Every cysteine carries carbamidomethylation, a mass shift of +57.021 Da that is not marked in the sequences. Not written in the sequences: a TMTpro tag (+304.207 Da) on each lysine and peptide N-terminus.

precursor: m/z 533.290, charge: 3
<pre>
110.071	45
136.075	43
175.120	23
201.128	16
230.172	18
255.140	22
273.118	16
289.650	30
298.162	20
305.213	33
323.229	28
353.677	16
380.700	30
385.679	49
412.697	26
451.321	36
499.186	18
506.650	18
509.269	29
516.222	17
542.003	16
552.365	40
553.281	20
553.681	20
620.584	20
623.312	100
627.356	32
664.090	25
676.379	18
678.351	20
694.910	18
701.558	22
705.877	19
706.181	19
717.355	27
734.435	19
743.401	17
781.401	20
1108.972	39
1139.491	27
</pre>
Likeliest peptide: GM[Oxidation]NM[Oxidation]YLTK - 99%
Modified residues: oxidation on M2 and oxidation on M4
Formula: C57[13C]14H118N12[15N]4O20S2
Monoisotopic mass: 1596.8501 Da
Explained intensity: 26%
Bond coverage: 4 of 7
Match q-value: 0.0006
Measured neutral mass: 1596.848 Da
Residues whose order the peaks leave open: G1-M2, M4-L6
Assigned peaks: 451.321 y1 | 552.365 y2 | 509.269 b2 | 623.312 b3 | 136.075 imm Y | 305.213 intact tag

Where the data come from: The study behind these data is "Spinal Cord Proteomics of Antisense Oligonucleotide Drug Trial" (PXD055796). The sample originates from Homo sapiens. Sample conditions: run type: fraction series; material: spinal cord tissue; extract: high-pH reversed-phase peptide fraction; fraction: 24. The enzyme used for digestion was trypsin. Acquired on Orbitrap Astral with HCD.